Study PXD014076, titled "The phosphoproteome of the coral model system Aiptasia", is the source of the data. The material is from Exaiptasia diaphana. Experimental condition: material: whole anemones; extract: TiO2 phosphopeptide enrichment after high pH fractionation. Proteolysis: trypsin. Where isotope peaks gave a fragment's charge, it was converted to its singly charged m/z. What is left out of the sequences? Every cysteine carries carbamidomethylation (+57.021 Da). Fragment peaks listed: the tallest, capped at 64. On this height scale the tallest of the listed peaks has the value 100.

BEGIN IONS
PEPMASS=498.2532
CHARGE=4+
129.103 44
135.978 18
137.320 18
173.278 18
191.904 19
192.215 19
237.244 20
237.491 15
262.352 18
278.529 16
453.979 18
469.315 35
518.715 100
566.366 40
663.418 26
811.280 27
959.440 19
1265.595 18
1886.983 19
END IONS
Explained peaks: y4 469.315; y5 566.366; y6 663.418; b7 811.280; b9++ 518.715; y1-H2O 129.103
Top hit: DRSNS[+79.9663]GNKPPPPPPPPKK (low, 50%); alternatively DRS[+79.9663]NSGNKPPPPPPPPKK (low, 40%)
Protein match: Uncharacterized protein (A0A913YEF8) | Location: 305-322 | Taxon: Exaiptasia diaphana